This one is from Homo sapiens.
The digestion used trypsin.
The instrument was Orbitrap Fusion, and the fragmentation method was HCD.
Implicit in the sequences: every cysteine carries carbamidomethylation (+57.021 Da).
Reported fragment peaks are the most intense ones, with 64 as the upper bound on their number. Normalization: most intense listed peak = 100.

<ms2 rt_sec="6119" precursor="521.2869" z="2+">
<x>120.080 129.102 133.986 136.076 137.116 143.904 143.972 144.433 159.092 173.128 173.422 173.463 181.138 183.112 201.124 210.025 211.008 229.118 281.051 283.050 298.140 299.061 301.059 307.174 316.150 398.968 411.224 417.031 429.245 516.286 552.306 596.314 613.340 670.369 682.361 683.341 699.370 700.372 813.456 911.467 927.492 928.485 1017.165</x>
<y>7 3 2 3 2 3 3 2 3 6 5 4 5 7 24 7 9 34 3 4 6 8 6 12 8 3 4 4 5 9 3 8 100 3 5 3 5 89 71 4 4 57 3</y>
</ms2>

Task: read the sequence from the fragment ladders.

Precursor m/z 521.2869, charge 2+, neutral mass 1040.559 Da.

y-ion ladder, read starting at the C-terminus, from H2O plus a proton (19.018):
y1 181.138: +162.120 = R(+6.02)
y 516.286: +335.148 = an unassigned stretch
y 613.340: +97.054 = P
y 700.372: +87.032 = S
y 813.456: +113.084 = L/I
y 928.485: +115.029 = D
Last y ion to MH+: 113.08 = L/I

Putting the steps together: LDLSP[335.148]R[Label:13C(6)]. This is not a full sequence. Any L could be I.

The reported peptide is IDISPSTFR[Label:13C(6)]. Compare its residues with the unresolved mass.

- STF: calculated 335.148, observed 335.148
Its calculated mass is 1040.560 Da, and the precursor gives 1040.559.

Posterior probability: 99%
Fragment assignments:
181.138: y1
516.286: y4
613.340: y5
307.174: y5^2+
700.372: y6
813.456: y7
928.485: y8
229.118: b2
596.314: y5-17
682.361: y6-18
683.341: y6-17
411.224: b4-18
201.124: a2
298.140: internal-DIS-18
316.150: internal-DIS
120.080: imm(F)